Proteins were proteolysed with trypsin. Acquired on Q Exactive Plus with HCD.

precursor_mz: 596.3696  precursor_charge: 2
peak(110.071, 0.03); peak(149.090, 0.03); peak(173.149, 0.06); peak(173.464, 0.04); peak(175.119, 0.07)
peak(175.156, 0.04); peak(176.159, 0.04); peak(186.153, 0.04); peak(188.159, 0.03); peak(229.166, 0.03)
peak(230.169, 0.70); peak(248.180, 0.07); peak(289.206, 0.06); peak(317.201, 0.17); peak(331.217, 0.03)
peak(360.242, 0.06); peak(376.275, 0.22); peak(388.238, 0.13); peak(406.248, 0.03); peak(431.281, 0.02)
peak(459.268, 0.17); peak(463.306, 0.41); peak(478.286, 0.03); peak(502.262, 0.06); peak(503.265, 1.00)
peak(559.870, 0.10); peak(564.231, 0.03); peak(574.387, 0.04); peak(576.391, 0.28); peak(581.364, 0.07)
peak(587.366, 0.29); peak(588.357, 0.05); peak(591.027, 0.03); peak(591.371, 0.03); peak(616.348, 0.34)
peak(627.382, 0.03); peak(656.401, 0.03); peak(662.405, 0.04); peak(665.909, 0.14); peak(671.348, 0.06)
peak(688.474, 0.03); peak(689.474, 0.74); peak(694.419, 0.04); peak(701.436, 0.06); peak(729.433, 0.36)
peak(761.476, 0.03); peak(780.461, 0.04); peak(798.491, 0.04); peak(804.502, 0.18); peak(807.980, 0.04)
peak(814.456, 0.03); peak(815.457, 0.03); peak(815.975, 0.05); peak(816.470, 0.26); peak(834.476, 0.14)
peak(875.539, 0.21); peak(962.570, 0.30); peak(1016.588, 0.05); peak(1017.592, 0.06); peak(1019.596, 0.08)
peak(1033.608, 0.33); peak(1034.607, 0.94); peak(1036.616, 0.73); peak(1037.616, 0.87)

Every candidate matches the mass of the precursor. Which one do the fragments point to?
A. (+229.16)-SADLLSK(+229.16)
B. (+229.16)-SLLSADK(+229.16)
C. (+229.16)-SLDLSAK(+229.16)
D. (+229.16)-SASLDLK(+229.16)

Answer: A
b and y ions matched in the spectrum: 12 for A, 5 for B, 4 for C and 7 for D.

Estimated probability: 99%
Matched peaks: 230.169 = whole tag, 289.206 = a1, 317.201 = b1, 360.242 = a2, 376.275 = y1, 388.238 = b2, 463.306 = y2, 503.265 = b3, 576.391 = y3, 587.366 = parent-H2O 2+, 588.357 = a4, 616.348 = b4, 689.474 = y4, 701.436 = a5, 729.433 = b5, 804.502 = y5, 816.470 = b6, 875.539 = y6